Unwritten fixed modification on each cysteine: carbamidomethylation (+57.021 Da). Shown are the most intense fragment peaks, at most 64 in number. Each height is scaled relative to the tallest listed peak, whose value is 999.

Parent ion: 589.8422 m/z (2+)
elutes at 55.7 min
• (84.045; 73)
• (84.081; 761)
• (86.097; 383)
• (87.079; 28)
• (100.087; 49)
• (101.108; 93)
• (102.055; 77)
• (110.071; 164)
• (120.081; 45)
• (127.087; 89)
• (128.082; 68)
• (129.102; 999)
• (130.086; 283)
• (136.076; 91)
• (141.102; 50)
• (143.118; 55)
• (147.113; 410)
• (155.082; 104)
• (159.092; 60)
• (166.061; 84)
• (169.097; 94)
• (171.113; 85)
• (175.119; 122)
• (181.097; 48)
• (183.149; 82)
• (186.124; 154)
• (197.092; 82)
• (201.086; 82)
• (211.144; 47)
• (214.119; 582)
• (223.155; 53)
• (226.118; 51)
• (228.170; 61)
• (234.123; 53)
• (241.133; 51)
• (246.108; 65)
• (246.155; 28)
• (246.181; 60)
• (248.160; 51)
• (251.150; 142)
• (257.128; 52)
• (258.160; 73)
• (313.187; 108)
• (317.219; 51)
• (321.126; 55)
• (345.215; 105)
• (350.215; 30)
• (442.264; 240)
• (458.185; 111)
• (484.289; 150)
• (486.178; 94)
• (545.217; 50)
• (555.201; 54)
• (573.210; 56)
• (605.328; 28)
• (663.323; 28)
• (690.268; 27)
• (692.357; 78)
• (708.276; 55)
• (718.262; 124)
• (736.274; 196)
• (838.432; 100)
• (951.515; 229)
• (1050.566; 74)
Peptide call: KVLTSFGEAVK (confidence 99%)
PTMs: none
Theoretical neutral mass: 1177.6707 Da
Explained intensity: 45%
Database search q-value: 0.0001
Residues the ladder does not order: K1-V2, T4-E8
Peak assignments: 129.102 = y1-H2O, 84.081 = imm. K-NH3, 147.113 = y1, 86.097 = imm. L/I, 130.086 = y1-NH3, 951.515 = y9, 838.432 = y8, 101.108 = a1, 102.055 = imm. E, 84.045 = imm. E-H2O, 228.170 = b2, 246.181 = y2, 317.219 = y3, 211.144 = b2-NH3, 120.081 = imm. F

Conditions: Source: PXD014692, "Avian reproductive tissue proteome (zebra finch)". Origin (species): Taeniopygia guttata. The study characterises the germline-restricted chromosome (GRC) of the zebra finch and tests whether GRC-linked gene paralogs are translated. Testes from seven males and ovaries from two females were analysed by gel-fractionated shotgun proteomics, searching for peptides specific to GRC-linked versus autosomal paralogs. Gonads dounced in RIPA buffer, 150 µg protein run on NuPAGE gel, 4 molecular-weight fractions per sample, in-gel trypsin digestion, StageTip desalting; EASY-nLC 1200 C18 215-min gradient, Q Exactive HF Top20 DDA, MaxQuant LFQ. Experimental condition: run type: fraction series; extract: RIPA buffer protein extract, SDS-PAGE in-gel tryptic digest. Protease for the digest: trypsin. Dissociation method: HCD.